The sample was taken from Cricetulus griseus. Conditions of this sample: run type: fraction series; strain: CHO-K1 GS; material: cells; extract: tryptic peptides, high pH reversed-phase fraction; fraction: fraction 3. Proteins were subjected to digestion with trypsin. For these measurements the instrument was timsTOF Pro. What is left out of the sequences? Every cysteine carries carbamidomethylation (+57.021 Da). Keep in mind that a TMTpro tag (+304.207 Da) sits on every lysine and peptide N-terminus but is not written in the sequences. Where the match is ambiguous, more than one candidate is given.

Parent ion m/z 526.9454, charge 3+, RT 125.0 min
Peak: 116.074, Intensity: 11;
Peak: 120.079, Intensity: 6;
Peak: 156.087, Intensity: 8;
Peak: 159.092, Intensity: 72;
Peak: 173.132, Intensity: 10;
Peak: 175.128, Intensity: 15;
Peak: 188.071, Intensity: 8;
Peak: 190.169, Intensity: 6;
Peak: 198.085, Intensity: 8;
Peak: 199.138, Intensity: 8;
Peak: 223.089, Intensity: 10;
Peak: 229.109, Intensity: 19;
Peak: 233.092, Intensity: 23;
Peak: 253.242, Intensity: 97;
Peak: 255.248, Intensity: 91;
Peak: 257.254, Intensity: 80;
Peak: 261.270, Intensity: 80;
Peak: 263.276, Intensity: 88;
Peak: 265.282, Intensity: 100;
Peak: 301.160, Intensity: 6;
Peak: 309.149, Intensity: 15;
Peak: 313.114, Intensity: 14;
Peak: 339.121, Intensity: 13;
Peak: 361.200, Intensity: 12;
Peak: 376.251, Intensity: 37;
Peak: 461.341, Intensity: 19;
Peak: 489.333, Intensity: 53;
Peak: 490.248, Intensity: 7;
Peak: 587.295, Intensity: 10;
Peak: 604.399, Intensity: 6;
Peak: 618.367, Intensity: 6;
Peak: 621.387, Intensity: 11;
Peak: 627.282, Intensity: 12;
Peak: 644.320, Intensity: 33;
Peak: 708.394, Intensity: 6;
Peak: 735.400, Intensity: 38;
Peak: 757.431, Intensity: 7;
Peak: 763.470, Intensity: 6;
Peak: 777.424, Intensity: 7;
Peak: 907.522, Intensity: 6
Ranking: {"ALMDSLGPEWR": "99%"}
PTMs: only the fixed ones
Calculated monoisotopic mass: 1577.8197 Da
Precursor error: -3.3 ppm
From protein: Mitochondrial import receptor subunit TOM34 (Tomm34, A0A3L7HDR5)
Taxon: Cricetulus griseus
Residues the ladder does not order: M3-D4, S5-L6, W10-R11
Fragment annotation: immonium W (159.092), y2 (361.200), b1 (376.251), a2 (461.341), b2 (489.333), y3 (490.248), y4 (587.295), y5-NH3 (627.282), y5 (644.320), b4 (735.400)